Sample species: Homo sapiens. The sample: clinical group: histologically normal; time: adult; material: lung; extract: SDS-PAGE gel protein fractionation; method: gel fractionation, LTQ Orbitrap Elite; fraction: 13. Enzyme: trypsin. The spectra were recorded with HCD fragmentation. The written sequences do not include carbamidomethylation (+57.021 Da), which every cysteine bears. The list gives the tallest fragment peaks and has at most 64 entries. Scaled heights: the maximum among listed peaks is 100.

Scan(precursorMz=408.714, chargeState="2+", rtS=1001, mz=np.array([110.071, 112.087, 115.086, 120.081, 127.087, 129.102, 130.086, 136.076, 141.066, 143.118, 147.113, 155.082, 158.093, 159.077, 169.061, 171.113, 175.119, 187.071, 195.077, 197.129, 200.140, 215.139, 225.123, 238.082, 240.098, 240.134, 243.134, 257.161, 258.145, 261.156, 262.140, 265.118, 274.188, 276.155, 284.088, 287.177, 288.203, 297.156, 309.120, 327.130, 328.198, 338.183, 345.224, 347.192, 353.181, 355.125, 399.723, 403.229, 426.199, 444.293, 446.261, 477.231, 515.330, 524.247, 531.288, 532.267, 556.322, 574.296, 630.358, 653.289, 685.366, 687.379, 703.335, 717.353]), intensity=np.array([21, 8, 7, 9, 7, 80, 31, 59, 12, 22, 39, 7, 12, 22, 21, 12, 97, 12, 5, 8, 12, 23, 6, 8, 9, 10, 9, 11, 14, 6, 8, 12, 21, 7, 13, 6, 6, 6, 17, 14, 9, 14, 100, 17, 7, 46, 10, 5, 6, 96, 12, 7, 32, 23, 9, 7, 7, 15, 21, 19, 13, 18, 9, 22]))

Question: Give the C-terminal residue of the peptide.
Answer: R, that is, arginine.

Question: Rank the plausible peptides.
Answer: EGN(+0.98)AVAVR
Conf.: 99%

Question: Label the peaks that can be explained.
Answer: immonium R-NH3 at 112.087; internal AV-CO at 143.118; y1-NH3 at 158.093; a2 at 159.077; b2-H2O at 169.061; internal AV at 171.113; y1 at 175.119; b2 at 187.071; y2-NH3 at 257.161; y2 at 274.188; b3-H2O at 284.088; y3-NH3 at 328.198; y3 at 345.224; b4-H2O at 355.125; y4 at 444.293; y5 at 515.330; y6 at 630.358; y7 at 687.379

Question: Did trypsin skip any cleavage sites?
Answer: No.